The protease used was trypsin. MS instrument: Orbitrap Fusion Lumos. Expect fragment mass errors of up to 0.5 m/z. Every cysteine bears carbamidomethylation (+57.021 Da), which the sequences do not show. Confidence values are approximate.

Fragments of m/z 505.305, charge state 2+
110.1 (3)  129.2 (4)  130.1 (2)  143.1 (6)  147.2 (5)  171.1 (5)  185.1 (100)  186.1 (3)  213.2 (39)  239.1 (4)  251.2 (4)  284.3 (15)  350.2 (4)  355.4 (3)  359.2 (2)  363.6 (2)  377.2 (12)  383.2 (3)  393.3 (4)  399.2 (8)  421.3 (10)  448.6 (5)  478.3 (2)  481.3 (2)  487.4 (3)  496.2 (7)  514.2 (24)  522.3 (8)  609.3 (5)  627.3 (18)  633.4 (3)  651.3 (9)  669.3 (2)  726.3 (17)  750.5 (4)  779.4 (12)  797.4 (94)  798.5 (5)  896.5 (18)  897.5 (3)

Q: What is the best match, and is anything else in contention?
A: IVAVIHTEK, probability 0.99

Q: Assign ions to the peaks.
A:
- immonium H, 110.1
- y1-H2O, 129.2
- y1, 147.2
- a2, 185.1
- b2, 213.2
- b3, 284.3
- y3-H2O, 359.2
- y6^2, 363.6
- y3, 377.2
- b4, 383.2
- y7^2, 399.2
- b5-H2O, 478.3
- y4, 514.2
- y5-H2O, 609.3
- y5, 627.3
- b6, 633.4
- y6, 726.3
- y7-H2O, 779.4
- y7, 797.4
- y7 iso1, 798.5
- y8, 896.5
- y8 iso1, 897.5

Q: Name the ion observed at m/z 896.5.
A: You are looking at y8 at m/z 896.5, which corresponds to the last 8 residues (VAVIHTEK), charge 1+.

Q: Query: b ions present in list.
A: b2, b3, b4 and b6.